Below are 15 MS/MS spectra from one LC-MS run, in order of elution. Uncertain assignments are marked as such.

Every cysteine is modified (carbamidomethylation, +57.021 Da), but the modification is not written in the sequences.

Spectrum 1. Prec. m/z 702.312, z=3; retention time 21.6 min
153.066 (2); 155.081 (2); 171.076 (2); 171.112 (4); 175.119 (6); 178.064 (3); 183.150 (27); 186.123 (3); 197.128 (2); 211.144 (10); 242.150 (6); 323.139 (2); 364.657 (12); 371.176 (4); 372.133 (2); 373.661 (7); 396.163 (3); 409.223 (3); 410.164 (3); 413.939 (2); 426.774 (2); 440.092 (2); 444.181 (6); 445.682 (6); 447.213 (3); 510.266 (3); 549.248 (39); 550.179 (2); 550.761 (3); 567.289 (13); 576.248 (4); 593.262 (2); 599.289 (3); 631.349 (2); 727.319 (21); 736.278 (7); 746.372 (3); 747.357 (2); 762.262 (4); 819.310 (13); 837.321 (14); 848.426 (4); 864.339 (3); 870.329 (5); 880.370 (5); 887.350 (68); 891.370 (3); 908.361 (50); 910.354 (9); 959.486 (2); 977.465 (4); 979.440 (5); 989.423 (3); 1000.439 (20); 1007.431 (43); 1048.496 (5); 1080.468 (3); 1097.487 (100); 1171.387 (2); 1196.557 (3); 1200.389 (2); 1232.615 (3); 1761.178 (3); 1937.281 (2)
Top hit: KGTCECTAVPICCGTAYR with an M+1 precursor
Estimated probability: 99%
Modifications: only the fixed ones
Calculated mass: 2102.9006 Da
Backbone bonds with an ion: 13 of 17
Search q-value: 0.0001
Peaks accounted for:
mz,ion
1097.487,y9
887.350,y7
908.361,b8
1007.431,b9
549.248,y9(2+)
183.150,internal PI-CO
727.319,y6
1000.439,y8
837.321,b7
567.289,y5
819.310,b7-H2O
211.144,internal PI
736.278,b6
445.682,b8-H2O(2+)
444.181,y7(2+)
175.119,y1
880.370,a8
979.440,a9
870.329,y7-NH3
371.176,internal PIC
171.112,internal AV
576.248,b5
1080.468,y9-NH3
989.423,b9-H2O
1196.557,y10
186.123,b2
410.164,b7-H2O(2+)
409.223,y3
510.266,y4
197.128,internal VP

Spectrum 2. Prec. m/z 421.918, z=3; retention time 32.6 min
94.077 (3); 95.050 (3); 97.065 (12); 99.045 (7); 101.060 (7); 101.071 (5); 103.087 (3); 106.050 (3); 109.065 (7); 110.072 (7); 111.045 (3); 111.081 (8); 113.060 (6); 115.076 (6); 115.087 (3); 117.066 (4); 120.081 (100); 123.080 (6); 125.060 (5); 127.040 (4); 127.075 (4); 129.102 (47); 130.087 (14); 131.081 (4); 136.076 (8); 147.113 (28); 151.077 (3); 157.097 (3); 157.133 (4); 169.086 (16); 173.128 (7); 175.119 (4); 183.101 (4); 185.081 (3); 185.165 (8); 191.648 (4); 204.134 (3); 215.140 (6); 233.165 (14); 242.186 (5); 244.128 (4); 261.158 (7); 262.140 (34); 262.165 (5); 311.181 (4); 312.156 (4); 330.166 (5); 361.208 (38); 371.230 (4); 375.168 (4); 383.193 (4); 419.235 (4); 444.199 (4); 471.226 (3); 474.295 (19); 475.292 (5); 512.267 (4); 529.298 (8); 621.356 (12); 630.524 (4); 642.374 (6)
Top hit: LKEISAFIVDK with an M+1 precursor
Estimated probability: 99%
Modifications: none
Calculated mass: 1261.7282 Da
Backbone bonds with an ion: 7 of 10
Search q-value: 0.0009
Peaks accounted for:
mz,ion
120.081,imm(F)
129.102,y1-H2O
361.208,y3
262.140,y2
147.113,y1
474.295,y4
130.087,y1-NH3
233.165,internal FI-CO
621.356,y5
261.158,internal FI
642.374,b6
242.186,b2
330.166,internal EIS
371.230,b3
244.128,y2-H2O
311.181,y5(2+)
312.156,internal EIS-H2O

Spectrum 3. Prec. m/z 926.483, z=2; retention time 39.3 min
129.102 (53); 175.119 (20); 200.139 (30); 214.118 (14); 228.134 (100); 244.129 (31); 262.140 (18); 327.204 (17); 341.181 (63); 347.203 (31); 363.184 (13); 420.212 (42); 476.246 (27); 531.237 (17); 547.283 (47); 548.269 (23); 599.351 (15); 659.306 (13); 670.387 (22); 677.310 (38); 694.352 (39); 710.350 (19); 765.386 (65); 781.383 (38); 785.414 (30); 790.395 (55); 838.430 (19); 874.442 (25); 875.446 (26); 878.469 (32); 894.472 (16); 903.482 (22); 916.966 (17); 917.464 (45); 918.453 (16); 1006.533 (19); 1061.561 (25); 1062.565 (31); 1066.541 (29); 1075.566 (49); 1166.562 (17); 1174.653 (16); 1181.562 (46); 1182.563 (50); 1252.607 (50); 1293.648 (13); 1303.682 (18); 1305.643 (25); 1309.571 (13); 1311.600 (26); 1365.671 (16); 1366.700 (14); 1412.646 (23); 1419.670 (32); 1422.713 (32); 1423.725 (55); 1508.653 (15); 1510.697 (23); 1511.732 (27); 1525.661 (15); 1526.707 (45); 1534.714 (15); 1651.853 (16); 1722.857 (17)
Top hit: KATQGLADYILEQGTDK with an M+1 precursor
Estimated probability: 99%
Modifications: none
Calculated mass: 1849.9422 Da
Backbone bonds with an ion: 13 of 16
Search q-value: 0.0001
Peaks accounted for:
mz,ion
1423.725,y13 iso1
790.395,y7
129.102,y1-H2O
1182.563,y10 iso1
1252.607,y11
1181.562,y10
917.464,precursor-NH3(2+)
420.212,y4
677.310,y6
1422.713,y13
244.129,y2-H2O
1062.565,b10 iso1
785.414,b8
200.139,b2
1066.541,y9
1061.561,b10
548.269,y5
670.387,b7
903.482,y8
1303.682,b12
262.140,y2
531.237,y5-NH3
1722.857,y16
916.966,precursor-H2O(2+)
1174.653,b11
599.351,b6
363.184,y3
659.306,y6-H2O

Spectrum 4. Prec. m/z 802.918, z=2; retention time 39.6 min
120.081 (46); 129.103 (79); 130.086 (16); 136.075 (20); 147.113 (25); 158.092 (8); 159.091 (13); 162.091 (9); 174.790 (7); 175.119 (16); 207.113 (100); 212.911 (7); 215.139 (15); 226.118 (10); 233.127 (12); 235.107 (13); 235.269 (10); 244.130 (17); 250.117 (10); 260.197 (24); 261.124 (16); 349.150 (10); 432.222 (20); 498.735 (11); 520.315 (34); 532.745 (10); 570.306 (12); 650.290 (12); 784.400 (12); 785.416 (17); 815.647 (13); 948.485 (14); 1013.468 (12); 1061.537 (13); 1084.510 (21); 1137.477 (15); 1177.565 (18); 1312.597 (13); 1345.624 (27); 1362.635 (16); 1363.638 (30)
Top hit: KLWDNYYTPYIK with an M+1 precursor
Estimated probability: 90%
Modifications: none
Calculated mass: 1602.8082 Da
Backbone bonds with an ion: 5 of 11
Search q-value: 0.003
Peaks accounted for:
mz,ion
129.103,y1-H2O
520.315,y4
1363.638,y10 iso1
147.113,y1
260.197,y2
1084.510,b8
136.075,imm(Y)
130.086,y1-NH3
1362.635,y10
159.091,imm(W)
1061.537,y8

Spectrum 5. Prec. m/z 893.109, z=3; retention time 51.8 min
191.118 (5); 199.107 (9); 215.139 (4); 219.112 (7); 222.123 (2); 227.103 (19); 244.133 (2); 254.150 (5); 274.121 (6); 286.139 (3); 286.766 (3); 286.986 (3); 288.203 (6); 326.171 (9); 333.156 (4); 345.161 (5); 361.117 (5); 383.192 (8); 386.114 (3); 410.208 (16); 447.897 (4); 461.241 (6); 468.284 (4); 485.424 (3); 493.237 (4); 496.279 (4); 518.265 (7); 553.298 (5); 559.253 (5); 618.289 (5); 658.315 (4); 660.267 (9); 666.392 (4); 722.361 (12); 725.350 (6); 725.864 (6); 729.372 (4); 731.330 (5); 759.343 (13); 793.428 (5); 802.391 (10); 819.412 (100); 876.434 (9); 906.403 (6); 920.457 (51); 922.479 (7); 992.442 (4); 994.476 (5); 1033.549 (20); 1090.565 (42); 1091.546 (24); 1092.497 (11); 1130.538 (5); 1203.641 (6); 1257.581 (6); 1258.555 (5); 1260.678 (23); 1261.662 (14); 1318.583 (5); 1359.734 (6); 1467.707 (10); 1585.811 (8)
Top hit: LCAEN(deam)AVFGQPEVGLGITPGFGGTQR with an M+1 precursor
Estimated probability: 90%
Modifications: deamidation on N5
Calculated mass: 2675.3014 Da
Backbone bonds with an ion: 16 of 25
Peaks accounted for:
mz,ion
819.412,y8
920.457,y9
1090.565,y11
1260.678,y13
1033.549,y10
227.103,internal PE
410.208,y8(2+)
759.343,b7
722.361,y7
802.391,y8-NH3
660.267,b6
326.171,internal PEV
199.107,internal TP
1585.811,y16
383.192,internal PEVG
518.265,y5
461.241,y4
274.121,b2
1359.734,y14
906.403,b8
1203.641,y12
553.298,internal PEVGLG
361.117,internal CAE
345.161,b3
793.428,y16(2+)
496.279,internal PEVGL
333.156,internal FGQ
215.139,internal IT
286.139,internal N(deam)AV
222.123,y4-H2O(2+)

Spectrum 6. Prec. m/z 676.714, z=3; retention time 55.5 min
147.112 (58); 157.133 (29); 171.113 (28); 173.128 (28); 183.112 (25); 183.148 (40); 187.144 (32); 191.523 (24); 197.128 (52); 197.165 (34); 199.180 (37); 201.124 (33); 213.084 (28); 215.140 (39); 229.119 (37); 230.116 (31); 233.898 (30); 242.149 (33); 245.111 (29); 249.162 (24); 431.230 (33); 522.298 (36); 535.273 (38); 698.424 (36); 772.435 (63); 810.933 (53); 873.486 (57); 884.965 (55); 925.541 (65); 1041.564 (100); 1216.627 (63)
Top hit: KLGATINLDDITHIDFLK with an M+1 precursor
Estimated probability: 90%
Modifications: none
Calculated mass: 2026.1099 Da
Backbone bonds with an ion: 8 of 17
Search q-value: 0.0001
Peaks accounted for:
mz,ion
1041.564,b10
1216.627,y10
772.435,y6
147.112,y1
873.486,y7
884.965,y16-NH3(2+)
810.933,b15(2+)
197.128,internal TI-H2O
215.140,internal TI
229.119,internal LD
698.424,b7
522.298,y4
201.124,internal LD-CO
242.149,internal LGA
187.144,internal TI-CO
230.116,internal GAT
171.113,internal LG

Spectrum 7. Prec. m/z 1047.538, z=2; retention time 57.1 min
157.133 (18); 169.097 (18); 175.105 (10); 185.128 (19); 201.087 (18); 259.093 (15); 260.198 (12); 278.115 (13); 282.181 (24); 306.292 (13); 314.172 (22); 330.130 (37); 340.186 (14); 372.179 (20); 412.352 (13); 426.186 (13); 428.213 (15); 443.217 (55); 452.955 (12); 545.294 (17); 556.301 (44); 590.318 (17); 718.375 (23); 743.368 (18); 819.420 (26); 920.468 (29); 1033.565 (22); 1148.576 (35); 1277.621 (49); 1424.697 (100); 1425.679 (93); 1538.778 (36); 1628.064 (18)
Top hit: IAEELIFEDITTGASQDIK with an M+1 precursor
Estimated probability: 99%
Modifications: none
Calculated mass: 2092.0576 Da
Backbone bonds with an ion: 13 of 18
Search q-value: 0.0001
Peaks accounted for:
mz,ion
1424.697,y13
443.217,b4
1277.621,y12
556.301,b5
330.130,internal AEE
1148.576,y11
920.468,y9
819.420,y8
718.375,y7
314.172,b3
1033.565,y10
372.179,internal EEL
185.128,b2
201.087,internal AE
157.133,a2
590.318,y5
259.093,internal EE
260.198,y2

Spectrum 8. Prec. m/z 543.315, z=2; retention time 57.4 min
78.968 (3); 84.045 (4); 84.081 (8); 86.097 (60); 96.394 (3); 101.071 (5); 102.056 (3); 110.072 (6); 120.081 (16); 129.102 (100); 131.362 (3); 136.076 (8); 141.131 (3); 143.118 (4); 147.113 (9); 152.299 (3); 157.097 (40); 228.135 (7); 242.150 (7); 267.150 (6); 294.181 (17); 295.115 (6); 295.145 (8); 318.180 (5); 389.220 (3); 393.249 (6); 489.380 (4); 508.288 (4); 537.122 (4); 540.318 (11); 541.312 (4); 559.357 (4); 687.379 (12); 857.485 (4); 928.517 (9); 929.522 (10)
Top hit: GVAGIFFVFK with an M+1 precursor
Estimated probability: 99%
Modifications: none
Calculated mass: 1083.6117 Da
Backbone bonds with an ion: 7 of 9
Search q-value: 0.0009
Peaks accounted for:
mz,ion
129.102,a2
86.097,imm(L/I)
157.097,b2
294.181,y2
120.081,imm(F)
687.379,y5
540.318,y4
929.522,y8 iso1
147.113,y1
928.517,y8
84.081,imm(K-NH3)
295.145,internal FF
242.150,internal AGI
228.135,b3
393.249,y3
267.150,b4-H2O
318.180,internal GIF
857.485,y7
389.220,internal AGIF

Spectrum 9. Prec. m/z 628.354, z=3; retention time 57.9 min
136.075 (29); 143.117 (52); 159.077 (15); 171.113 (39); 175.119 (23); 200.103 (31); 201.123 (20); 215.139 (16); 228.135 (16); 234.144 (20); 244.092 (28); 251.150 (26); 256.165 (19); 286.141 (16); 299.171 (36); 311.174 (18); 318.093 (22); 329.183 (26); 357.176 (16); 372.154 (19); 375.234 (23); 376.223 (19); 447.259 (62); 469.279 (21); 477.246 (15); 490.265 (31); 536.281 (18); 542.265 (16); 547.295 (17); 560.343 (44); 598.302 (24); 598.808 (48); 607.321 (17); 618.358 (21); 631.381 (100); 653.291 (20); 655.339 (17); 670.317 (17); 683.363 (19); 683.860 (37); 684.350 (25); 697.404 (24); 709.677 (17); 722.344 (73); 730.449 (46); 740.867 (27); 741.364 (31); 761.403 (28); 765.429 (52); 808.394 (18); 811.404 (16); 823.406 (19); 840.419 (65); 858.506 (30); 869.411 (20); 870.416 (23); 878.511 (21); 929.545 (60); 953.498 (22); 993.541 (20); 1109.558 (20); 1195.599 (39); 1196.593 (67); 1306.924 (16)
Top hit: AVQGIQNEIAQVAIAAASK with an M+1 precursor
Estimated probability: 99%
Modifications: none
Calculated mass: 1881.0320 Da
Backbone bonds with an ion: 12 of 18
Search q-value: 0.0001
Peaks accounted for:
mz,ion
631.381,y7
840.419,b8
447.259,y5
929.545,y10
143.117,a2
730.449,y8
560.343,y6
171.113,b2
299.171,b3
858.506,y9
953.498,b9
469.279,b5
234.144,y2
823.406,b8-NH3
256.165,internal AIA
372.154,internal QNE
376.223,y4
357.176,internal NEI

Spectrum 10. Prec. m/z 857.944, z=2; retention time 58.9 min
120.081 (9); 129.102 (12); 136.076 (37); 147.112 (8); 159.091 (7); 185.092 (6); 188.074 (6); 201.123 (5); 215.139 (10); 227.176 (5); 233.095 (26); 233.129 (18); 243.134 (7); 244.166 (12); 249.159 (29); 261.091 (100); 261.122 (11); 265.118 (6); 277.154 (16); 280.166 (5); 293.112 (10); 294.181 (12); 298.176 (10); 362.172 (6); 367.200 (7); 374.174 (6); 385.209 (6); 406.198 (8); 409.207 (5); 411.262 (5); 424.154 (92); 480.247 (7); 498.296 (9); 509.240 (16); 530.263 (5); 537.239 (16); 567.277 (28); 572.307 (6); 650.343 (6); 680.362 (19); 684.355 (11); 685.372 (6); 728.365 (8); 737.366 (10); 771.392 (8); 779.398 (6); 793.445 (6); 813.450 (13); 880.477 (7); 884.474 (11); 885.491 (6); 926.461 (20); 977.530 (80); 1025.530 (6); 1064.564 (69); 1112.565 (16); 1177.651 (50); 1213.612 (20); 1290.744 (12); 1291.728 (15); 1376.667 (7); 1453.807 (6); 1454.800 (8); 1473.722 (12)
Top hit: MEYILSPSILSADFK with an M+1 precursor
Estimated probability: 99%
Modifications: none
Calculated mass: 1712.8695 Da
Backbone bonds with an ion: 13 of 14
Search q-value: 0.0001
Peaks accounted for:
mz,ion
261.091,b2
424.154,b3
977.530,y9
1064.564,y10
1177.651,y11
136.076,imm(Y)
567.277,y5
233.095,a2
680.362,y6
537.239,b4
509.240,a4
277.154,y2-NH3
1290.744,y12
294.181,y2
129.102,y1-H2O
293.112,internal EY
298.176,internal LSP
120.081,imm(F)
498.296,internal PSILS
147.112,y1
406.198,internal EYI
1454.800,y13 iso1
880.477,y8
480.247,y4
793.445,y7
265.118,internal EY-CO
185.092,internal SP
385.209,internal LSPS
1453.807,y13
227.176,internal IL
409.207,y3
411.262,internal ILSP
280.166,internal LSP-H2O
201.123,internal LS

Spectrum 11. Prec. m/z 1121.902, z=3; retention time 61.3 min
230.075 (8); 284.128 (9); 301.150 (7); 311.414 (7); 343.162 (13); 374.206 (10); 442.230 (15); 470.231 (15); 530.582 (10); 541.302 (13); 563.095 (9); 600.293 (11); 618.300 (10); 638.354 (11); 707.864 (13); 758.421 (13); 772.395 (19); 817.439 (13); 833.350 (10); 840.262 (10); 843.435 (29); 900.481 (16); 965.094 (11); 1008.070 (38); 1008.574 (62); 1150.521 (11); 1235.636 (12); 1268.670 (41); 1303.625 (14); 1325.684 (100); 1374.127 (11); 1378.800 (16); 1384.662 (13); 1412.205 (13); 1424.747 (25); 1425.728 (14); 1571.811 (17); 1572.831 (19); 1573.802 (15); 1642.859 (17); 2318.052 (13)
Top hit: VLDNVSFTM(ox)NPEDKIAFVGPNTLATTTFFR with an M+2 precursor
Estimated probability: 80%
Lower-ranked matches: VLDNVSFTMNP(ox)EDKIAFVGPNTLATTTFFR with an M+2 precursor (5%)
The fragments leave the site open.
Peaks accounted for (best match):
mz,ion
1325.684,y12
1268.670,y11
843.435,y7
1424.747,y13
772.395,y6
1642.859,y15
1571.811,y14
442.230,b4
541.302,b5
343.162,internal LDN
301.150,internal NVS

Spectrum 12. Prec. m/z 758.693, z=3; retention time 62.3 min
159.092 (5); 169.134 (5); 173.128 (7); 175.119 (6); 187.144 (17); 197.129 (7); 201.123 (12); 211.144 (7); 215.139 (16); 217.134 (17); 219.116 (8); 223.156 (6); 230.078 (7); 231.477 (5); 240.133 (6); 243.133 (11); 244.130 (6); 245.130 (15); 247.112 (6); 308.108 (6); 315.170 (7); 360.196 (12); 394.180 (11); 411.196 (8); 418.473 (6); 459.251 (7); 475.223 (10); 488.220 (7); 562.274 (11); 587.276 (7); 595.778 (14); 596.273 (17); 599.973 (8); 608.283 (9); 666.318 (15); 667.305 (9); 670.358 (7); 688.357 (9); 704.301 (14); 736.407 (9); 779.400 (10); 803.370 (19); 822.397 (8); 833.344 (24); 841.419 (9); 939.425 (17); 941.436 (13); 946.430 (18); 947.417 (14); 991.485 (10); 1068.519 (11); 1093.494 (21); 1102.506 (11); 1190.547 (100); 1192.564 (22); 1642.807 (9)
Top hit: M(ox)VFSVATSMIPFLENDDANR with an M+1 precursor
Estimated probability: 99%
Modifications: oxidation on M1
Calculated mass: 2272.0504 Da
Backbone bonds with an ion: 10 of 19
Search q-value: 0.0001
Peaks accounted for:
mz,ion
1190.547,y10
833.344,y7
1093.494,y9
803.370,y14-NH3(2+)
946.430,y8
595.778,y10(2+)
704.301,y6
360.196,y3
394.180,b3
562.274,b5-H2O
475.223,y4
219.116,a2
175.119,y1
247.112,b2

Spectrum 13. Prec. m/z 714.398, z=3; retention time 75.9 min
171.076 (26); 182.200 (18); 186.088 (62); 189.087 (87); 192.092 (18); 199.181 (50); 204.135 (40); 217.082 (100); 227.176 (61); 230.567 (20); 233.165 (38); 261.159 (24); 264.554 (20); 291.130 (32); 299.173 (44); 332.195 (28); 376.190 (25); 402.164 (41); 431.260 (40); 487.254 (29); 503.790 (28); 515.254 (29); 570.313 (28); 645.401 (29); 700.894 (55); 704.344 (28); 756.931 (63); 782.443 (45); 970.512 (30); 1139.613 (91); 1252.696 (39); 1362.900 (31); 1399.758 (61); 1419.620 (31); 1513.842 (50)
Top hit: SEGQIILFIDELHTIVGAGK with an M+1 precursor
Estimated probability: 99%
Modifications: none
Calculated mass: 2139.1576 Da
Backbone bonds with an ion: 12 of 19
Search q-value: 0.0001
Peaks accounted for:
mz,ion
217.082,b2
1139.613,y11
189.087,a2
756.931,y14(2+)
186.088,internal GQ
1399.758,y13
227.176,internal II
199.181,internal II-CO
782.443,y8
299.173,internal GQI
402.164,b4
204.135,y2
431.260,y5
1252.696,y12
515.254,b5
645.401,y7
487.254,a5
570.313,y11(2+)
503.790,y10-H2O(2+)
332.195,y4
376.190,internal FID

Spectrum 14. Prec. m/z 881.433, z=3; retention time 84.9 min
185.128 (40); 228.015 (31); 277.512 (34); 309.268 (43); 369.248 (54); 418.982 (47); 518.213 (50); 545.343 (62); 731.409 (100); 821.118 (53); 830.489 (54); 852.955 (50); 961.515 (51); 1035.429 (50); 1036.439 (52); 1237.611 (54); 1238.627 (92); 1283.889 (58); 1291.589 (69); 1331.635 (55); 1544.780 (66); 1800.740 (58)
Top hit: EAKEEGFDEIAALFEMVADIEKR with an M+2 precursor
Estimated probability: 90%
Modifications: none
Calculated mass: 2639.2789 Da
Backbone bonds with an ion: 6 of 22
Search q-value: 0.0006
Peaks accounted for:
mz,ion
731.409,y6
545.343,y4
830.489,y7
1237.611,y10
369.248,internal IAAL
1036.439,b9 iso1
961.515,y8
1035.429,b9
518.213,b9(2+)

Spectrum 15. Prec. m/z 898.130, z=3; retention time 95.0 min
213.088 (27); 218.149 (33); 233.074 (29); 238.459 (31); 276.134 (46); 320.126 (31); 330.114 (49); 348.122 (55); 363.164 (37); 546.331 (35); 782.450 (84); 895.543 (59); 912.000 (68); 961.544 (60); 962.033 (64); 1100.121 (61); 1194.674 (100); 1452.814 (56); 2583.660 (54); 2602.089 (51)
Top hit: MTDFGAFVELESGIDALLHVSQIAK with an M+1 precursor
Estimated probability: 90%
Modifications: none
Calculated mass: 2690.3626 Da
Backbone bonds with an ion: 8 of 24
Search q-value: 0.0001
Peaks accounted for:
mz,ion
1194.674,y11
782.450,y7
912.000,y17(2+)
961.544,y18(2+)
895.543,y8
348.122,b3
330.114,b3-H2O
276.134,internal FGA
546.331,y5
218.149,y2
320.126,a3

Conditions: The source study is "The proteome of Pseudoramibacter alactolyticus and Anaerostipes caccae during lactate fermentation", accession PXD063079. The study's record names Anaerostipes caccae and Pseudoramibacter alactolyticus. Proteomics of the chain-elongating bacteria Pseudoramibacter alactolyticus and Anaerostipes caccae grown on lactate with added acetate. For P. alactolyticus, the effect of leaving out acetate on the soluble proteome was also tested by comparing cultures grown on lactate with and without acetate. The sample: material: cells; time: mid-exponential phase. The protease used was trypsin. MS instrument: Q Exactive | fragmentation: HCD.